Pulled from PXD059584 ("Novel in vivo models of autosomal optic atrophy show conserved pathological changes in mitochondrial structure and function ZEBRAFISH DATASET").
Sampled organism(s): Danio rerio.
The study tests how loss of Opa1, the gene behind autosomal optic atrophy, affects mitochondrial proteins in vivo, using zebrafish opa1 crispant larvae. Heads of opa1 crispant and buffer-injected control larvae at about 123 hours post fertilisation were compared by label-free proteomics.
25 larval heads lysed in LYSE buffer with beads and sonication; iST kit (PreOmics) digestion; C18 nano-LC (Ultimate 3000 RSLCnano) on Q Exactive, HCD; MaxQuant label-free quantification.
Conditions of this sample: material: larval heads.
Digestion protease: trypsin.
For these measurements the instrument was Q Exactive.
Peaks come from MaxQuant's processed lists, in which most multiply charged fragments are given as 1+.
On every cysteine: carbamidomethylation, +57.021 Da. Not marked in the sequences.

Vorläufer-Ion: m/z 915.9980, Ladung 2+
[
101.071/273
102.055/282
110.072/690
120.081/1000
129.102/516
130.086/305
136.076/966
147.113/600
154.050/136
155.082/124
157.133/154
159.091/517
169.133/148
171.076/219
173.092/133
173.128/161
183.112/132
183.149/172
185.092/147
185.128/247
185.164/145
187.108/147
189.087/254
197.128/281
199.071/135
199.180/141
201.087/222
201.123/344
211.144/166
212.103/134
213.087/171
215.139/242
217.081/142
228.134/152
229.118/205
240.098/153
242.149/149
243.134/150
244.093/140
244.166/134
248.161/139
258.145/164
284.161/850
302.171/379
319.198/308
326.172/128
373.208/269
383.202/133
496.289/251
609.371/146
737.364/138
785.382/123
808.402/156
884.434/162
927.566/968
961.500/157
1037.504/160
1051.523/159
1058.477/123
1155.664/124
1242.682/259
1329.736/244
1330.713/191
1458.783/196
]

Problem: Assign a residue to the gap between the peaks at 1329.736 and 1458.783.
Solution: Gap 129.047: glutamate (E), residue mass 129.043.

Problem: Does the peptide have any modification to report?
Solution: No modification to report.

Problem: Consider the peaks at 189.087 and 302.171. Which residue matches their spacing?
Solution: The interval measures 113.084 and matches leucine or isoleucine (L/I), residue mass 113.084.

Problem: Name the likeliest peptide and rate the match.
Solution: STLAESSDIPVWLIATK [secure]

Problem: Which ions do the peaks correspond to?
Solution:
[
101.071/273 ?
102.055/282 immonium E
110.072/690 ?
120.081/1000 ?
129.102/516 y1-H2O
130.086/305 y1-NH3
136.076/966 ?
147.113/600 y1
154.050/136 ?
155.082/124 ?
157.133/154 ?
159.091/517 immonium W
169.133/148 ?
171.076/219 b2-H2O
173.092/133 ?
173.128/161 ?
183.112/132 ?
183.149/172 ?
185.092/147 ?
185.128/247 ?
185.164/145 ?
187.108/147 ?
189.087/254 b2
197.128/281 ?
199.071/135 ?
199.180/141 ?
201.087/222 ?
201.123/344 ?
211.144/166 ?
212.103/134 ?
213.087/171 ?
215.139/242 ?
217.081/142 ?
228.134/152 ?
229.118/205 ?
240.098/153 ?
242.149/149 ?
243.134/150 ?
244.093/140 ?
244.166/134 ?
248.161/139 y2
258.145/164 ?
284.161/850 b3-H2O
302.171/379 b3
319.198/308 y3
326.172/128 int DIP
373.208/269 b4
383.202/133 ?
496.289/251 int IPVW
609.371/146 int PVWLI
737.364/138 ?
785.382/123 ?
808.402/156 ?
884.434/162 ?
927.566/968 y8
961.500/157 ?
1037.504/160 ?
1051.523/159 ?
1058.477/123 ?
1155.664/124 ?
1242.682/259 ?
1329.736/244 y12
1330.713/191 ?
1458.783/196 y13
]

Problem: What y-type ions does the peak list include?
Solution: y1, y2, y3, y8, y12 and y13.

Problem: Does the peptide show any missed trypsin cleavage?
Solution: Count: 0.

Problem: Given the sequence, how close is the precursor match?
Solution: Expected m/z 915.9960; deviation +2.2 ppm.

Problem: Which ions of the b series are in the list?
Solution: b2, b3 and b4.